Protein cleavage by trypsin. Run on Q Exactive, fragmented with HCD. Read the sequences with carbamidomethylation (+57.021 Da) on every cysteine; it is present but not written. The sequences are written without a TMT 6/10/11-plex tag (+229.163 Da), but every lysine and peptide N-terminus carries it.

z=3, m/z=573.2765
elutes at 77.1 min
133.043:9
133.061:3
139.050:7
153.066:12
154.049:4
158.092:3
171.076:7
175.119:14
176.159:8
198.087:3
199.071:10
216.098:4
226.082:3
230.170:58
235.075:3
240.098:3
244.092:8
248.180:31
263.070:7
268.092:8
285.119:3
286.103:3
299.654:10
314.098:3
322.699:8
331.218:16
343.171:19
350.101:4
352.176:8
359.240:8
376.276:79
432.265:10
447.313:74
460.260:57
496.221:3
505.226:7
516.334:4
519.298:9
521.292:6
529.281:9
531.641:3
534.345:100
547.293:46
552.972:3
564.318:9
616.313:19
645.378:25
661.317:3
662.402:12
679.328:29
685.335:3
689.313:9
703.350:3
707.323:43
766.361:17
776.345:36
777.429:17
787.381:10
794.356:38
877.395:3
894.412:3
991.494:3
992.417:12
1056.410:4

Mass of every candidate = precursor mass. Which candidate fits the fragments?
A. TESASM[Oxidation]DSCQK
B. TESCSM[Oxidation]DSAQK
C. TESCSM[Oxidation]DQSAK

Answer: C

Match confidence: firm
Peak labels: 376.28: y1 | 447.31: y2 | 534.35: y3 | 662.40: y4 | 777.43: y5 | 331.22: b1 | 460.26: b2 | 547.29: b3 | 707.32: b4 | 794.36: b5 | 1056.41: b7 | 516.33: y3-H2O | 645.38: y4-NH3 | 322.70: y4-H2O++ | 529.28: b3-H2O | 689.31: b4-H2O | 776.35: b5-H2O | 877.40: b6-CH4SO | 992.42: b7-CH4SO | 432.27: a2 | 519.30: a3 | 679.33: a4 | 766.36: a5 | 198.09: internal QS-H2O | 216.10: internal QS | 235.08: internal SM[Oxidation] | 244.09: internal DQ | 263.07: internal M[Oxidation]D | 350.10: internal SM[Oxidation]D | 133.04: immonium C(cam) | 230.17: cleaved tag